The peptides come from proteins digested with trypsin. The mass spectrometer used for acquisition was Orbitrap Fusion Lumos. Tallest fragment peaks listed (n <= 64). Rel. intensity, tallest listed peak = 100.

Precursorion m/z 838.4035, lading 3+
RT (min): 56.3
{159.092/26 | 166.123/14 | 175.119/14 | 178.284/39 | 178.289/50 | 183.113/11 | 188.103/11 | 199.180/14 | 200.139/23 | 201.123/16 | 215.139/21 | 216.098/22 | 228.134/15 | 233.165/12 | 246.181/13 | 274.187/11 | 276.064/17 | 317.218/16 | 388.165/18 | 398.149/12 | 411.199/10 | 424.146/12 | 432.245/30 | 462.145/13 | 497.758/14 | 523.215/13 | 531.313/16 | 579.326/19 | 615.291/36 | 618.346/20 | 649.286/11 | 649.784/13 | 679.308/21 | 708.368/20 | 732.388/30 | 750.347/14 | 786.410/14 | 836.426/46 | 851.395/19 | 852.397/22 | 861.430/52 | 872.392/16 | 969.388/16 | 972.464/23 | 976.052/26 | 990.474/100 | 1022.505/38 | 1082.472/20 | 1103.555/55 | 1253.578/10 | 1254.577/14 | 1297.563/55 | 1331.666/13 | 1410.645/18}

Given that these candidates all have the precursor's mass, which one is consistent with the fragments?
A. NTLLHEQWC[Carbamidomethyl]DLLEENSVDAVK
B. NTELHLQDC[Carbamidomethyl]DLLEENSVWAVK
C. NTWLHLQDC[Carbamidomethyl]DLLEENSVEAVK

A
Matches among the b and y ions: 18 for A, 5 for B and 3 for C.

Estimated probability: 0.99
Fragment matches: 246.181 -> y2, 317.218 -> y3, 432.245 -> y4, 531.313 -> y5, 618.346 -> y6, 732.388 -> y7, 861.430 -> y8, 990.474 -> y9, 1103.555 -> y10, 1331.666 -> y12, 216.098 -> b2, 579.326 -> b5, 708.368 -> b6, 836.426 -> b7, 1022.505 -> b8, 1297.563 -> b10, 649.286 -> b10++, 1410.645 -> b11, 972.464 -> y9-H2O, 188.103 -> a2, 215.139 -> int. TL, 276.064 -> int. C[Carbamidomethyl]D, 462.145 -> int. WC[Carbamidomethyl]D, 159.092 -> immonium W, 649.784 -> b10++ iso1